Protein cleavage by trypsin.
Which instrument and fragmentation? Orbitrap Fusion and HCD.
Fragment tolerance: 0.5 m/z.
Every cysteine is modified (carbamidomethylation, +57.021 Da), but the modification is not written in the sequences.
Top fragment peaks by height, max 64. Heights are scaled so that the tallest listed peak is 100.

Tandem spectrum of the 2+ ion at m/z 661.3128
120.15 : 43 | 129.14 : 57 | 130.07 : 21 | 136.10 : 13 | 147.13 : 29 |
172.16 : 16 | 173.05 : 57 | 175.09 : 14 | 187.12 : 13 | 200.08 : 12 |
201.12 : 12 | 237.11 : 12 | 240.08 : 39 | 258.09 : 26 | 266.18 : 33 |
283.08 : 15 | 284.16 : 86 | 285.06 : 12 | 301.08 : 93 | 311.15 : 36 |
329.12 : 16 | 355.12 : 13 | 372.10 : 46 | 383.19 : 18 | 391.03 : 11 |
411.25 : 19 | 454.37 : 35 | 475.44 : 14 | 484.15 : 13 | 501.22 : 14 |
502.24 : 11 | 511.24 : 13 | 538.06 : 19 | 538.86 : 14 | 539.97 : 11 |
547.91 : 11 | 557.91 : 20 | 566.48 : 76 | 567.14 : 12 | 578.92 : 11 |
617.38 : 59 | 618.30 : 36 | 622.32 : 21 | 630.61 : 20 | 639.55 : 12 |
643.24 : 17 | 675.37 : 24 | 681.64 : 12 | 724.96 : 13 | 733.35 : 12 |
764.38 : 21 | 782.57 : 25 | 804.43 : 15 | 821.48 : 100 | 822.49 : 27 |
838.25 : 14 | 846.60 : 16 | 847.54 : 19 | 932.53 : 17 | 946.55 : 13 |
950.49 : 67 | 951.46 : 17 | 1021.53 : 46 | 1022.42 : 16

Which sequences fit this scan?
[Carbamyl]-EQAEGFYAVHK
Assignment confidence: highly likely
Alternatives: none found

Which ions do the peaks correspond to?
{"147.13": "y1", "284.16": "y2", "383.19": "y3", "454.37": "y4", "617.38": "y5", "764.38": "y6", "821.48": "y7", "411.25": "y7++", "950.49": "y8", "1021.53": "y9", "511.24": "y9++", "173.05": "b1", "301.08": "b2", "372.10": "b3", "501.22": "b4", "129.14": "y1-H2O", "266.18": "y2-H2O", "804.43": "y7-NH3", "283.08": "b2-H2O", "355.12": "b3-NH3", "484.15": "b4-NH3", "120.15": "F immonium", "136.10": "Y immonium", "822.49": "y7 isotope", "951.46": "y8 isotope", "1022.42": "y9 isotope"}